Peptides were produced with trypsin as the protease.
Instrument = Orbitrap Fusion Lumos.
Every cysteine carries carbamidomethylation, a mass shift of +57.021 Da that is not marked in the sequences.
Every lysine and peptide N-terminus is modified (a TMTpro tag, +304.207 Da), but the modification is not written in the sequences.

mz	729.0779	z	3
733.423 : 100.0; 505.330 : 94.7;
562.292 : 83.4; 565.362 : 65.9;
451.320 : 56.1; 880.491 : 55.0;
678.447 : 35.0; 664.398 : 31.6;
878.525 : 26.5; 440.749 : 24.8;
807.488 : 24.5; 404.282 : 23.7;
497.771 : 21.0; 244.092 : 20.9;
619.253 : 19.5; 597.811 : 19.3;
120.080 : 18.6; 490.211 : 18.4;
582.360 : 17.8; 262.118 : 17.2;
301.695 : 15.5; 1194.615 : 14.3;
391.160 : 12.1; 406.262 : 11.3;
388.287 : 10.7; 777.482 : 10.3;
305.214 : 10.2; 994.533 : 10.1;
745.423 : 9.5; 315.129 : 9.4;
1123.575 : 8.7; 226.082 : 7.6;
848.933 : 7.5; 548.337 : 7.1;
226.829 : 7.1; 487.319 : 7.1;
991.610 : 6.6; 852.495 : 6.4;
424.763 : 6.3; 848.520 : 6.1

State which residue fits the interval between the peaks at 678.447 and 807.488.
The observed gap, 129.041, agrees with the residue mass of glutamate (E), 129.043.

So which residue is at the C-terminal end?
Lysine, i.e. K.

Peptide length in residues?
It contains 14 residues.

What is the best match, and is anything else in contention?
  TVPMFNEALAELNK (0.99)

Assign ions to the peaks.
120.08 imm(F); 226.08 int. NE-H2O; 244.09 int. NE; 262.12 int. FN; 305.21 intact tag; 315.13 int. NEA; 391.16 int. FNE; 406.26 b1; 451.32 y1; 487.32 b2-H2O; 490.21 int. PMFN; 505.33 b2; 548.34 y2-NH3; 565.36 y2; 619.25 int. PMFNE; 678.45 y3; 733.42 b4; 807.49 y4; 852.50 a5; 878.53 y5; 880.49 b5; 991.61 y6; 994.53 b6; 1123.58 b7; 1194.62 b8

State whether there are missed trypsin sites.
Zero missed sites.

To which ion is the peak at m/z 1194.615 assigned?
You are looking at b8 at m/z 1194.615, which corresponds to the first 8 residues (TVPMFNEA), charge 1+.

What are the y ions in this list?
y1, y2, y3, y4, y5 and y6.

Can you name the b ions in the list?
b1, b2, b4, b5, b6, b7 and b8.